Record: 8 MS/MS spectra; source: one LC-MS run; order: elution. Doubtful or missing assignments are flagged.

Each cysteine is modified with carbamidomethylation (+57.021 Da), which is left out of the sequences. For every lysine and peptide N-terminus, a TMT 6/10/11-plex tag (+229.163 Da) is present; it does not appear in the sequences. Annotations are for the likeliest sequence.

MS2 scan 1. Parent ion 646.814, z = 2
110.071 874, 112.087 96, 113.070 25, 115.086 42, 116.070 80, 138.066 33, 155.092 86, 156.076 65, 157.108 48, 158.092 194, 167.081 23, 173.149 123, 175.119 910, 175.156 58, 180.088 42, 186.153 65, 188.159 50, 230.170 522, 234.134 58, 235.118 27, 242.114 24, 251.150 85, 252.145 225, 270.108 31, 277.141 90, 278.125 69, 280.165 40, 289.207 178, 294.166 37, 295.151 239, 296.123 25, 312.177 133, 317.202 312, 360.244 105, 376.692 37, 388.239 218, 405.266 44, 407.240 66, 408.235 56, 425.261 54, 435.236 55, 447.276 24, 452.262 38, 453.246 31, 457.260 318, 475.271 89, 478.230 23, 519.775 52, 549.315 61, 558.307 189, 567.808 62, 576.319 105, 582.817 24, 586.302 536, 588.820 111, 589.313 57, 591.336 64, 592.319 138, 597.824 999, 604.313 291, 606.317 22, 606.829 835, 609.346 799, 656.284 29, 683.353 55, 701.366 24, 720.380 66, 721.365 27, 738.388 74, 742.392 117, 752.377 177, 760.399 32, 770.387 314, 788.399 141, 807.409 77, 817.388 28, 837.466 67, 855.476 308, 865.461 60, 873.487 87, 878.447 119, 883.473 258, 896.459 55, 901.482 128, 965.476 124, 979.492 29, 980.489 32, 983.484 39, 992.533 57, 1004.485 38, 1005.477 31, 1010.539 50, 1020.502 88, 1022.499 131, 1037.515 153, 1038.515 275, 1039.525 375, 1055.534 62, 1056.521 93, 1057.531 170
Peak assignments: 110.071 [immonium H], 112.087 [immonium R-NH3], 157.108 [y1-H2O], 158.092 [y1-NH3], 175.119 [y1], 230.170 [cleaved tag], 251.150 [int LH], 289.207 [a1], 294.166 [y2-H2O], 295.151 [y2-NH3], 312.177 [y2], 317.202 [b1], 360.244 [a2], 388.239 [b2], 408.235 [y3-NH3], 425.261 [y3], 435.236 [int PSLH], 457.260 [b3-H3PO4], 586.302 [b4-H3PO4], 591.336 [y5-H2O], 592.319 [y5-NH3], 597.824 [prec-H3PO4++], 609.346 [y5], 683.353 [b5-H3PO4], 720.380 [y6-H2O], 721.365 [y6-NH3], 738.388 [y6], 770.387 [b6-H3PO4], 807.409 [y7-H3PO4], 878.447 [y8-H3PO4], 883.473 [b7-H3PO4]
Sequence: SAS[+79.9663]EPSLHR - 95%
Mods: phosphorylation on S3

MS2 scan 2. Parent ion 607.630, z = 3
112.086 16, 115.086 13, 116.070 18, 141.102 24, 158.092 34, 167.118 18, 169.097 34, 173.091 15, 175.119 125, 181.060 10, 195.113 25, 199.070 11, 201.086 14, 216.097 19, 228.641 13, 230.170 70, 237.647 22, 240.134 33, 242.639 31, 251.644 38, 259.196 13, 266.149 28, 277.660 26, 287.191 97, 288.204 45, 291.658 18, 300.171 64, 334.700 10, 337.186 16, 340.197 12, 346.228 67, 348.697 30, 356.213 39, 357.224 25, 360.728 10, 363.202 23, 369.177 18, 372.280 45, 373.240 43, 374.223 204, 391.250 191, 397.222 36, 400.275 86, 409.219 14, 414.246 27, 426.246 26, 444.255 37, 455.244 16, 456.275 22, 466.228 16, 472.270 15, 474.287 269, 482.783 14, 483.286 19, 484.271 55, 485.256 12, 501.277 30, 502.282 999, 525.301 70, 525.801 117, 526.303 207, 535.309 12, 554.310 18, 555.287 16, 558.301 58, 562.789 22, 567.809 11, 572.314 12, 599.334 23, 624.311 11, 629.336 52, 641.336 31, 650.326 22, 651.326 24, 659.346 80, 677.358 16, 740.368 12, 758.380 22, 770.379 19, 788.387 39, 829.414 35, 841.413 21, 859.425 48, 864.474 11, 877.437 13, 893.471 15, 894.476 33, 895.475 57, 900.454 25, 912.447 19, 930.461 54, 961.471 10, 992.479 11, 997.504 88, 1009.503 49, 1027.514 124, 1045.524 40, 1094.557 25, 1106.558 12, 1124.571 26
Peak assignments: 112.086 [immonium R-NH3], 141.102 [int PA-CO], 158.092 [y1-NH3], 167.118 [int PP-CO], 169.097 [int PA], 173.091 [int AE-CO], 175.119 [y1], 195.113 [int PP], 201.086 [int AE], 216.097 [int SQ], 230.170 [cleaved tag], 240.134 [int PAA], 259.196 [a1], 266.149 [int PPA], 287.191 [b1], 288.204 [y2], 337.186 [int PPAA], 346.228 [a2], 356.213 [b2-H2O], 357.224 [y3-H3PO4], 363.202 [int PPPA], 369.177 [int PAAE], 374.223 [b2], 444.255 [y4-H3PO4], 466.228 [int PPAAE], 474.287 [a3], 484.271 [b3-H2O], 485.256 [b3-NH3], 502.282 [b3], 562.789 [y11-H3PO4++], 572.314 [y5-H3PO4], 599.334 [b4], 659.346 [y6-H3PO4], 788.387 [y7-H3PO4], 859.425 [y8-H3PO4], 864.474 [b7], 930.461 [y9-H3PO4], 1027.514 [y10-H3PO4], 1124.571 [y11-H3PO4]
Sequence: GSQPPPAAESQSS[+79.9663]LR - 75%; else GSQPPPAAESQS[+79.9663]SLR - 20%
Source protein: Band 4.1-like protein 2 (EPB41L2, O43491)

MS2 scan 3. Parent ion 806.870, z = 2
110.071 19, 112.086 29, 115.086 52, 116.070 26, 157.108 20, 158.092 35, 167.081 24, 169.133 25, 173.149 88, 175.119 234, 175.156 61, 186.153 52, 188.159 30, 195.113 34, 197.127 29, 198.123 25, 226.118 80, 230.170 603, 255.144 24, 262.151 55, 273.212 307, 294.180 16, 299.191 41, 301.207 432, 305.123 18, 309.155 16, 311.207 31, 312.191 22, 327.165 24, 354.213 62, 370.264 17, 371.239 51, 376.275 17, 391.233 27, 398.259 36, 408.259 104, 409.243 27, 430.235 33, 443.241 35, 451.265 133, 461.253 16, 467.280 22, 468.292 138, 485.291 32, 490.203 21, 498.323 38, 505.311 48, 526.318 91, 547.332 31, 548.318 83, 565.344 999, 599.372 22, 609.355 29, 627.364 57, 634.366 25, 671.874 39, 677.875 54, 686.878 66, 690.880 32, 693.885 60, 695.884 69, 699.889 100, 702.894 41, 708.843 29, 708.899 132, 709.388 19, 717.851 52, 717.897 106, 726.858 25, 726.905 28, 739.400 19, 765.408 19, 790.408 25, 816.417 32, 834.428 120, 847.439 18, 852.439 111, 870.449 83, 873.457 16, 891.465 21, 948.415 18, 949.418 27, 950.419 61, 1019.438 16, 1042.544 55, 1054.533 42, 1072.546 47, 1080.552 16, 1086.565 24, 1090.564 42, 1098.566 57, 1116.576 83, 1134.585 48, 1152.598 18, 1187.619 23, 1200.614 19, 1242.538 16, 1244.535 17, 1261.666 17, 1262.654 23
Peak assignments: 112.086 [immonium R-NH3], 157.108 [y1-H2O], 158.092 [y1-NH3], 169.133 [int PV-CO], 175.119 [y1], 195.113 [int PP], 197.127 [int PV], 198.123 [int PQ-CO], 226.118 [int PQ], 230.170 [cleaved tag], 273.212 [a1], 294.180 [int PPV], 301.207 [b1], 309.155 [int PQT-H2O], 327.165 [int PQT], 354.213 [y3-NH3], 370.264 [a2], 371.239 [y3], 391.233 [int PPPV], 398.259 [b2], 451.265 [y4-NH3], 468.292 [y4], 498.323 [a3], 526.318 [b3], 548.318 [y5-NH3], 565.344 [y5], 599.372 [a4], 609.355 [b4-H2O], 627.364 [b4], 634.366 [y6-H3PO4], 950.419 [b7-H3PO4]
Sequence: APQTS[+79.9663]SS[+79.9663]PPPVR - 45%; else APQTSS[+79.9663]S[+79.9663]PPPVR - 45%
Source protein: Serine/arginine repetitive matrix protein 1 (SRRM1, Q8IYB3)

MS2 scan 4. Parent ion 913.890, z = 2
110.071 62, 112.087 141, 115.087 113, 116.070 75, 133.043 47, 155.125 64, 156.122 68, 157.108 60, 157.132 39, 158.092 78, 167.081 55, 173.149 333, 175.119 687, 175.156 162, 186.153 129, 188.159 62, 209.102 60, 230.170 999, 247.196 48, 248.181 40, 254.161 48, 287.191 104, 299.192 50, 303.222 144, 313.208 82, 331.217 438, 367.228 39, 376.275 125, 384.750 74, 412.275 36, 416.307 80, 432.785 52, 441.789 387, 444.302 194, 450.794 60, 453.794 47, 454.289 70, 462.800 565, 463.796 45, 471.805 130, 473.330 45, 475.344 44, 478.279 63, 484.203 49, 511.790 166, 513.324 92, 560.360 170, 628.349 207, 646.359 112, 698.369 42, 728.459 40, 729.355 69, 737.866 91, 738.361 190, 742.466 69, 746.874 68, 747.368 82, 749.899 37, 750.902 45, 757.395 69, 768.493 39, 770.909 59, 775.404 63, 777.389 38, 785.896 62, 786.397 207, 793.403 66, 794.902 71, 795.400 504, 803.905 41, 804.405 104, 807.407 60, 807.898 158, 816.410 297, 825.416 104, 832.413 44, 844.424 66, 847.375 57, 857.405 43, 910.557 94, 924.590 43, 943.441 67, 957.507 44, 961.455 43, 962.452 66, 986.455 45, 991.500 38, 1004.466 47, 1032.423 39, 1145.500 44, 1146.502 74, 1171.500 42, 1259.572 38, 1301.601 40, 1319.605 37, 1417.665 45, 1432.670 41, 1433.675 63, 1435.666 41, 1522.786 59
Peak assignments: 112.087 [immonium R-NH3], 133.043 [immonium C(cam)], 157.108 [y1-H2O], 158.092 [y1-NH3], 175.119 [y1], 230.170 [cleaved tag], 303.222 [a1], 313.208 [y2-H2O], 331.217 [b1], 416.307 [a2], 444.302 [b2], 513.324 [b3-H2O], 628.349 [b4-H2O], 646.359 [b4], 757.395 [b5-H2O], 775.404 [b5], 844.424 [b6-H3PO4], 957.507 [b7-H3PO4]
Sequence: TLSDES[+79.9663]ICS[+79.9663]NRR - 98%
Mods: phosphorylation on S6 and phosphorylation on S9 | Source protein: Signal-induced proliferation-associated 1-like protein 2 (SIPA1L2, Q9P2F8)

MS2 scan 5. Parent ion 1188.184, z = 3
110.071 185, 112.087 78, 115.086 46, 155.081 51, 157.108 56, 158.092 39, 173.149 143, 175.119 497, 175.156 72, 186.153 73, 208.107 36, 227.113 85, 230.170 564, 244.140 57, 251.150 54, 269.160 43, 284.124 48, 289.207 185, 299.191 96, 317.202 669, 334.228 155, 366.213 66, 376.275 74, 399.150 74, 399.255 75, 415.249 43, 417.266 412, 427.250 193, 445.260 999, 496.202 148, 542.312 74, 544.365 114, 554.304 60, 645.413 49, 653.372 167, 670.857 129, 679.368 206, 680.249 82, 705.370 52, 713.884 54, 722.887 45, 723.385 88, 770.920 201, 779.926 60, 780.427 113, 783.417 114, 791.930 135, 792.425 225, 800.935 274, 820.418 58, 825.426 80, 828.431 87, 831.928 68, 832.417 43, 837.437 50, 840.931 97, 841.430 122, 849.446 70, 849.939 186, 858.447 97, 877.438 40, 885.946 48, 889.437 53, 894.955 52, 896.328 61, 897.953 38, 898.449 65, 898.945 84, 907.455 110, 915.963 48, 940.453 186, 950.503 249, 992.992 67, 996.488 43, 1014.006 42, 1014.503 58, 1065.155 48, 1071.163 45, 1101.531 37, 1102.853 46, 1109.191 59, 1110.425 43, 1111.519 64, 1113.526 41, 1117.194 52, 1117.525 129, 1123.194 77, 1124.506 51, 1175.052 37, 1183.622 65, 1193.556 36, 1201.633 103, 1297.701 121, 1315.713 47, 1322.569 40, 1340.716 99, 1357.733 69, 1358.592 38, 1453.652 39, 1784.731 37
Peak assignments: 110.071 [immonium H], 112.087 [immonium R-NH3], 155.081 [int PG], 157.108 [y1-H2O], 158.092 [y1-NH3], 175.119 [y1], 230.170 [cleaved tag], 251.150 [int HL], 284.124 [int PGE], 289.207 [a1], 317.202 [b1], 399.150 [int PGED], 417.266 [a2], 427.250 [b2-H2O], 445.260 [b2], 496.202 [int PPGED], 542.312 [b3], 554.304 [y4], 653.372 [y5], 670.857 [y12-NH3++], 679.368 [y12++], 791.930 [y14-H3PO4++], 792.425 [y14-H3PO4++ isotope], 825.426 [b6], 849.446 [y15-H3PO4++], 940.453 [b7], 950.503 [y8], 1014.006 [y18-H3PO4++], 1014.503 [y18-H3PO4++ isotope], 1124.506 [b9-H3PO4], 1340.716 [y12-NH3], 1357.733 [y12], 1784.731 [b15-H3PO4]
Sequence: SQPPGEDS[+79.9663]DTDVDDDS[+79.9663]RPPGRPAEVHLER - 55%; else SQPPGEDS[+79.9663]DT[+79.9663]DVDDDSRPPGRPAEVHLER - 30%; else SQPPGEDSDT[+79.9663]DVDDDS[+79.9663]RPPGRPAEVHLER - 10%
Source protein: Mediator of DNA damage checkpoint protein 1 (MDC1, Q14676)

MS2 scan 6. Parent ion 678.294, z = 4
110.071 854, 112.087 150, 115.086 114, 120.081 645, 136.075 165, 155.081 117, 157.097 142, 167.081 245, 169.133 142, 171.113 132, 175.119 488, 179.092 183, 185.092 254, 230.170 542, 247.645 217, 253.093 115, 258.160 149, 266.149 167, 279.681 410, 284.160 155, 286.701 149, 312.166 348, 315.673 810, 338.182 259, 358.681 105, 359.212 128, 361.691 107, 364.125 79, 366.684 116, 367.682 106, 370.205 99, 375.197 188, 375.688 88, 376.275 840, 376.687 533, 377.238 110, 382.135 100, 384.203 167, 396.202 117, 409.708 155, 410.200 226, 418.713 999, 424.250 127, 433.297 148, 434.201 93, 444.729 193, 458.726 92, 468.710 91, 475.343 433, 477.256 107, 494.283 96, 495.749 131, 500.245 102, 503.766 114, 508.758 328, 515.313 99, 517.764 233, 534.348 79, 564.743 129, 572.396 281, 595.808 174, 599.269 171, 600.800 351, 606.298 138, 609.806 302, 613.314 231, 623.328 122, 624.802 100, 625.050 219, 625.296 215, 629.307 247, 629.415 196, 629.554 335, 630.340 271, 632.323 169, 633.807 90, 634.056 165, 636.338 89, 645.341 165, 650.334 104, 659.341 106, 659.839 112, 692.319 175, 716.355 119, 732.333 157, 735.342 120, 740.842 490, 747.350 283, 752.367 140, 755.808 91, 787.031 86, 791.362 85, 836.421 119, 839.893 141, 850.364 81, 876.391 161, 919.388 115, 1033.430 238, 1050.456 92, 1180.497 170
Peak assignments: 110.071 [immonium H], 112.087 [immonium R-NH3], 120.081 [immonium F], 136.075 [immonium Y], 157.097 [int PS-CO], 167.081 [int PS-H2O], 175.119 [y1], 185.092 [int PS], 230.170 [cleaved tag], 247.645 [y3++], 253.093 [int DH], 258.160 [b2++], 266.149 [int PSV-H2O], 284.160 [int PSV], 312.166 [y4++], 315.673 [b3++], 338.182 [y2], 359.212 [b1], 367.682 [y5-H2O++], 375.197 [b4-H2O++], 375.688 [b4-NH3++], 376.687 [y5++], 384.203 [b4++], 418.713 [b5-H3PO4++], 434.201 [y6++], 468.710 [y7-H3PO4++], 477.256 [y3-NH3], 494.283 [y3], 515.313 [b2], 517.764 [b7-H3PO4++], 599.269 [y9-H3PO4++], 606.298 [y4-NH3], 609.806 [b9-H3PO4++], 613.314 [b3-NH3], 623.328 [y4], 630.340 [b3], 659.341 [b10-H3PO4++], 659.839 [b10-H3PO4++ isotope], 692.319 [y11-H3PO4++], 735.342 [y5-NH3], 740.842 [y12-H3PO4++], 752.367 [y5], 791.362 [y13-H3PO4++], 836.421 [b5-H3PO4], 839.893 [y14-H3PO4++], 850.364 [y6-NH3], 1050.456 [y8-H3PO4]
Sequence: ERDHS[+79.9663]PTPSVFNS[+79.9663]DEERYR - 98%
Mods: phosphorylation on S5 and phosphorylation on S13 | Source protein: Pre-mRNA 3'-end-processing factor FIP1 (FIP1L1, Q6UN15)

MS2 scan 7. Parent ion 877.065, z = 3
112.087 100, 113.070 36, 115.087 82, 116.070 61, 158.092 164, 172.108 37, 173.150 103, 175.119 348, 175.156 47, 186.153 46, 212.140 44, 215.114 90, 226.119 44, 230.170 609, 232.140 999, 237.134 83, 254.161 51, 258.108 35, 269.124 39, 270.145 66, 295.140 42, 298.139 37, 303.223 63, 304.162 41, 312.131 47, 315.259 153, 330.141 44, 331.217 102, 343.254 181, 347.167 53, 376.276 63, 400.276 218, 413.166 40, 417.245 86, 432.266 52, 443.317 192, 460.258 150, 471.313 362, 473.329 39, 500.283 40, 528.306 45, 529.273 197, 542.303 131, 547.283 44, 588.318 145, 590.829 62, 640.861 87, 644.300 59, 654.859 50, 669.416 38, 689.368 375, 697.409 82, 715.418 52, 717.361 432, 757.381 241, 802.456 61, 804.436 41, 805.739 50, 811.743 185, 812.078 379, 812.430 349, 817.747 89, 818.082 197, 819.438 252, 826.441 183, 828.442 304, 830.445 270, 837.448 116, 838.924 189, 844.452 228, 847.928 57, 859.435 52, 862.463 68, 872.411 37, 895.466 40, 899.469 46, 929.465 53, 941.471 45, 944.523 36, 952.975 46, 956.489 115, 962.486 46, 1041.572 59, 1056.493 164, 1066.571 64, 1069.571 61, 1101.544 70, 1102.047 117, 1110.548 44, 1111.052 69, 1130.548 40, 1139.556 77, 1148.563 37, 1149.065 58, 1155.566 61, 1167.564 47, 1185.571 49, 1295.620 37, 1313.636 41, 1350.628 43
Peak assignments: 112.087 [immonium R-NH3], 158.092 [y1-NH3], 175.119 [y1], 215.114 [y2-NH3], 226.119 [int PQ], 230.170 [cleaved tag], 232.140 [y2], 254.161 [int PR], 258.108 [int EQ], 303.223 [a1], 330.141 [y3-NH3], 331.217 [b1], 347.167 [y3], 432.266 [a2], 460.258 [b2], 529.273 [y5-H3PO4], 542.303 [b7++], 588.318 [b3], 590.829 [b8++], 644.300 [y6-H3PO4], 654.859 [b9++], 689.368 [b10-H3PO4++], 717.361 [b4], 757.381 [y7-H3PO4], 812.430 [b5-H2O], 830.445 [b5], 838.924 [b13-H3PO4++], 872.411 [y8-H3PO4], 895.466 [b14-H3PO4++], 952.975 [b15-H3PO4++], 1056.493 [y10-H3PO4], 1066.571 [b7-NH3]
Sequence: TEQELPRPQS[+79.9663]PSDLDS[+79.9663]LDGR - 99%
Mods: phosphorylation on S10 and phosphorylation on S16 | Source protein: Atrophin-1 (ATN1, P54259)

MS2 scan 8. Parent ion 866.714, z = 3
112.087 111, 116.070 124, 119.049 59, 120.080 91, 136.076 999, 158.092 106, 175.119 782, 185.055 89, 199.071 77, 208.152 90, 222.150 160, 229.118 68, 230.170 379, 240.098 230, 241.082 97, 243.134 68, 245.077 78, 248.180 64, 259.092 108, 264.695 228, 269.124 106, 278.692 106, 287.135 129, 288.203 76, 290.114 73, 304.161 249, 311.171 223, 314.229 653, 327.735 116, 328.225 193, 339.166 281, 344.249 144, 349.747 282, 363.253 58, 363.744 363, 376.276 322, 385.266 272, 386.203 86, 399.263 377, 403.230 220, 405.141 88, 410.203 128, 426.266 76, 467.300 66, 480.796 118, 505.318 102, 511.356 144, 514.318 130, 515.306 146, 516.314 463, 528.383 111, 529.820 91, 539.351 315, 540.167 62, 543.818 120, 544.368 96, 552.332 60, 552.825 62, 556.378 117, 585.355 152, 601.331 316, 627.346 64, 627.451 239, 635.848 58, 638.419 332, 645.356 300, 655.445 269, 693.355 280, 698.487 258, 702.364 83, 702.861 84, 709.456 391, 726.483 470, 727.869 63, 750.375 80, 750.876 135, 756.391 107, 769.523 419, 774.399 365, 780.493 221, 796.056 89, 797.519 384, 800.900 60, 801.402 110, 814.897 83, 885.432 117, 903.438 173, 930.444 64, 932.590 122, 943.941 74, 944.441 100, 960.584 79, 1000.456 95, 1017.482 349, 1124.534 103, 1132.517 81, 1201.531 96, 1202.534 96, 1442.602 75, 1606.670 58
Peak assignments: 112.087 [immonium R-NH3], 136.076 [immonium Y], 158.092 [y1-NH3], 175.119 [y1], 222.150 [b2++], 229.118 [int VE], 230.170 [cleaved tag], 241.082 [int EE-H2O], 243.134 [int EL], 259.092 [int EE], 278.692 [b3++], 287.135 [y2-NH3], 304.161 [y2], 328.225 [b4++], 363.744 [b5++], 386.203 [y3-NH3], 399.263 [b6++], 403.230 [y3], 426.266 [b2-NH3], 480.796 [b7++], 515.306 [b8-H3PO4++], 516.314 [y4], 528.383 [a3], 539.351 [b3-NH3], 543.818 [b9-H3PO4++], 556.378 [b3], 601.331 [b10-H3PO4++], 627.346 [y5-H2O], 627.451 [a4], 638.419 [b4-NH3], 645.356 [y5], 655.445 [b4], 698.487 [a5], 709.456 [b5-NH3], 726.483 [b5], 756.391 [y6-H2O], 769.523 [a6], 774.399 [y6], 780.493 [b6-NH3], 797.519 [b6], 885.432 [y7-H2O], 903.438 [y7], 932.590 [a7], 960.584 [b7], 1000.456 [y8-NH3], 1017.482 [y8], 1132.517 [y9], 1201.531 [y10-H3PO4], 1202.534 [y10-H3PO4 isotope]
Sequence: RGLVAAYS[+79.9663]GDS[+79.9663]DNEEELVER - 99%
Mods: phosphorylation on S8 and phosphorylation on S11 | Source protein: RNA-binding protein 5 (RBM5, P52756)

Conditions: Sample species: Homo sapiens. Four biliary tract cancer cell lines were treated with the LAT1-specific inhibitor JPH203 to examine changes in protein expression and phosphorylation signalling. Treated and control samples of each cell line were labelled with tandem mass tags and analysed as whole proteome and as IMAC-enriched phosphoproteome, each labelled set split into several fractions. Protein cleavage by trypsin. The mass spectrometer used for acquisition was Q Exactive.